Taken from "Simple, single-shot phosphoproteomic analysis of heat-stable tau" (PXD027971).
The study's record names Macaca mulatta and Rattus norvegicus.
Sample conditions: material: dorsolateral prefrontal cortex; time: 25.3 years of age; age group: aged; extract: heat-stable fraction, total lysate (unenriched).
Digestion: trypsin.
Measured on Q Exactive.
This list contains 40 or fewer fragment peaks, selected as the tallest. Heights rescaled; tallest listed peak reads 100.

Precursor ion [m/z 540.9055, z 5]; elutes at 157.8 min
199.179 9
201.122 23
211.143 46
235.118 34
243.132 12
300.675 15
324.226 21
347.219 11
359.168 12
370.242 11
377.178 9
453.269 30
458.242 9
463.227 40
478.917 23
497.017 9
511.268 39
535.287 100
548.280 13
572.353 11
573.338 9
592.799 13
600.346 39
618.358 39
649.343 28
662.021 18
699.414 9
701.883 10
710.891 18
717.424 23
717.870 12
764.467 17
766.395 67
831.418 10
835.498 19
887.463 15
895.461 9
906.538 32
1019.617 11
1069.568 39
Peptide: KIQFTVPLLEPHLDPEAAEQIRR
Estimated confidence: 90%
Monoisotopic mass: 2699.4759 Da | Backbone bonds with an ion: 10 of 22 | Residues the ladder does not order: K1-Q3, F4-T5, P7-L8, L9-E10, P15-E19, Q20-R23
Assigned peaks: 572.353 is y_4 | 1069.568 is y_9 | 535.287 is y_9 2+ | 592.799 is y_10 2+ +D | 649.343 is y_11 2+ +L | 717.870 is y_12 2+ +H | 478.917 is y_12 3+ | 766.395 is y_13 2+ +P | 511.268 is y_13 3+ | 887.463 is y_15 2+ +LE | 662.021 is y_17 3+ +PL | 370.242 is b_3 +KIQ | 618.358 is b_5 +FT | 717.424 is b_6 +V | 600.346 is b_5-H2O | 300.675 is b_5-H2O 2+ | 699.414 is b_6-H2O | 201.122 is int. TV | 211.143 is int. PL | 235.118 is int. PH | 243.132 is int. LE | 324.226 is int. PLL | 359.168 is int. QFT-H2O | 377.178 is int. QFT | 453.269 is int. PLLE | 463.227 is int. PHLD